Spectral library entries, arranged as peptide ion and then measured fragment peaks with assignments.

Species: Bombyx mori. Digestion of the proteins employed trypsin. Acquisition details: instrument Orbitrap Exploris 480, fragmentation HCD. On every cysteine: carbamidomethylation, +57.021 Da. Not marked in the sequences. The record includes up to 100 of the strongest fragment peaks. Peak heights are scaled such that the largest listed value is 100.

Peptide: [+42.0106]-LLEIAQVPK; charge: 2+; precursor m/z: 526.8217
110.071	10
119.049	2
120.081	31
128.107	100 a1
129.101	16 y1-H2O
130.066	19
130.086	9 y1-NH3
136.076	49
141.103	3
147.045	2
147.113	15 y1
153.066	5
155.082	2
158.093	2
159.076	2
159.092	12
169.097	2
169.134	2 internal-VP-CO
170.061	3
175.120	8
183.149	7
185.130	2 internal-IA
185.165	9
186.125	2
195.186	8
197.128	4 internal-VP
200.104	9 internal-AQ
207.113	4
211.145	2
213.161	3
213.196	2
215.139	4 internal-LE-CO
223.181	7
226.155	6 y2-H2O
228.135	2 internal-QV
228.279	2
230.151	3
231.111	2
235.109	5
241.191	41 a2
242.149	2
243.135	7 internal-LE
244.166	38 y2
248.161	8
251.176	4 b2-H2O
255.142	2
263.140	2
269.187	15 b2
292.130	3
296.162	3
299.172	3 internal-AQV
313.188	12 internal-IAQ
314.134	2
322.188	2
333.032	5
335.033	2
343.236	7 y3
356.139	2
361.029	4
363.024	2
398.230	10 b3
405.055	3
412.255	3 internal-IAQV
424.218	4
434.243	4
442.231	13 internal-EIAQ
463.229	4
471.299	2 y4
493.233	2
502.073	4
503.069	2
511.312	2 b4
513.301	2
523.290	2
524.279	2
541.302	7
542.333	10 y5
547.324	3
555.314	2
577.268	2
610.279	2
619.358	5
641.335	3
647.355	4
654.381	2
655.415	12 y6
658.361	3
660.381	3
710.361	2
719.388	2
766.443	3 y7-H2O
777.464	2
783.389	4
784.461	21 y7
822.446	2
823.438	6
838.444	2
841.447	2
897.543	6 y8
898.532	2
Conf.: very likely